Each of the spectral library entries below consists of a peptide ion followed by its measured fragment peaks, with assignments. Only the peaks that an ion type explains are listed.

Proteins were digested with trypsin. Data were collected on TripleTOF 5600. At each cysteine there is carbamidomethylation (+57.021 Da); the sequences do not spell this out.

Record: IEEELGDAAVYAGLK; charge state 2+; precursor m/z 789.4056
129.103 11 y1-H2O
317.218 11 y3
372.173 20 b3
388.258 13 y4
530.299 7 y11-H2O++
551.317 29 y5
614.302 18 b5
650.381 20 y6
671.317 11 b6
721.419 12 y7
792.449 10 y8
907.500 13 y9
964.505 100 y10
1027.491 11 b10
1077.592 37 y11
1190.541 7 b11
1206.618 9 y12
1317.652 5 y13-H2O
1335.675 26 y13
Probability correct: 0.99